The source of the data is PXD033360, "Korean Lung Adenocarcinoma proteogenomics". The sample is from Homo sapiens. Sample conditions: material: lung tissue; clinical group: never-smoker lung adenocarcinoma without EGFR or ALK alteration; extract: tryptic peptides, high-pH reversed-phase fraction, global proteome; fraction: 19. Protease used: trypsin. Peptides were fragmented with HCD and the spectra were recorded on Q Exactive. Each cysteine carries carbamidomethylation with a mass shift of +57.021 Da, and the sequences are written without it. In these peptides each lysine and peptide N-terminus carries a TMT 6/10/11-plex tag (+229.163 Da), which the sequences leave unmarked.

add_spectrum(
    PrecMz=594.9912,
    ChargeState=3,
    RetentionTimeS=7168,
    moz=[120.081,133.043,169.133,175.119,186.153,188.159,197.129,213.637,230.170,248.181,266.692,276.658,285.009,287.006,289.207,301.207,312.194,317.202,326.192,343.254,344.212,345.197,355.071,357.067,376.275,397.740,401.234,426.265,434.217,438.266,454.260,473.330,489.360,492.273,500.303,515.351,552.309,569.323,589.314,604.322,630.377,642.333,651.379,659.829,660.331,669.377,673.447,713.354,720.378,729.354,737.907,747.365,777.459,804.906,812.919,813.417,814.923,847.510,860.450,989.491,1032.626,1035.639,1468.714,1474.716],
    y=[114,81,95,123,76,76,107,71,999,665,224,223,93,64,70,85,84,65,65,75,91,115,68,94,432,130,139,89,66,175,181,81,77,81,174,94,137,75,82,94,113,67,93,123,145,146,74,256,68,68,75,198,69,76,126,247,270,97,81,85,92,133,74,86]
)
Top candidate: NGVCSLEFDRK, probability 0.99
Molecular formula: C71[13C]8H129N19[15N]2O23S; Calculated monoisotopic mass: 1781.9500 Da; Error: +1.0 ppm; Backbone bonds with an ion: 9 of 10; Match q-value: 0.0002; Source protein: Dynein axonemal assembly factor 10 (DNAAF10, Q96MX6); Position in protein: 210-220; Protein's organism: Homo sapiens; Residues whose order the peaks leave open: F8-D9
Peak annotations: 120.081 (immonium F), 133.043 (immonium C(cam)), 230.170 (whole tag), 266.692 (y(2)++), 344.212 (b(1)+), 376.275 (y(1)+), 397.740 (y(4)++), 401.234 (b(2)+), 500.303 (b(3)+), 515.351 (y(2)-NH3+), 589.314 (p-NH3+++), 630.377 (y(3)-NH3+), 642.333 (y(8)++), 660.331 (b(4)+), 720.378 (y(10)++), 729.354 (b(5)-H2O+), 747.365 (b(5)+), 860.450 (b(6)+), 989.491 (b(7)+)